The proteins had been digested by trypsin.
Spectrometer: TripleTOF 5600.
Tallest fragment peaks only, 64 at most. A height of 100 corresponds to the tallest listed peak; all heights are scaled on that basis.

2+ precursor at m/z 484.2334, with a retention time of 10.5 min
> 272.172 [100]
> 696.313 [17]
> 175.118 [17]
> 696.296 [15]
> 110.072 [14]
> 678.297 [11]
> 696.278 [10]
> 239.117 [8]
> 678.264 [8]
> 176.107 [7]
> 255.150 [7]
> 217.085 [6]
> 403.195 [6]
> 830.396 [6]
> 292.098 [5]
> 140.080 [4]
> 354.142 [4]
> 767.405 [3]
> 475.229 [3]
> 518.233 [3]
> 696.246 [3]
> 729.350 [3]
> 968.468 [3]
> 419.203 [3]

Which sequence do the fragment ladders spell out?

A precursor at m/z 484.2334 with charge 2+ means a neutral mass of 966.452 Da.

Stepping through the y ions from the C-terminus, beginning from water plus a proton (19.018):
y1 175.118: +156.100 = R
y2 272.172: +97.054 = P
y 729.350: +457.178 = an open gap
y 830.396: +101.046 = T
Difference between MH+ and the last y ion: 137.06 = H

b ladder (N-terminus first), start = proton (1.007):
b2 239.117: +238.110 = a gap consistent with H + T
b3 354.142: +115.025 = D
b 696.296: +342.154 = an open gap
Remaining mass between the last b ion and MH+ - H2O: 253.15 = a gap consistent with P + R

The steps fix HTD<342.154>PR, where a mass stands for residues that they leave open.

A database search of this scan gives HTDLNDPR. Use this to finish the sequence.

342.154: LND, 342.154 by calculation
Total: 966.452 Da calculated, 966.452 Da from the precursor.

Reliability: confident, 99%
Peak identities: 110.072 is imm H, 175.118 is y1+, 217.085 is int. TD, 239.117 is b2+, 255.150 is y2-NH3+, 272.172 is y2+, 354.142 is b3+, 475.229 is prec-H2O++, 678.297 is b6-H2O+, 696.296 is b6+, 729.350 is y6+, 830.396 is y7+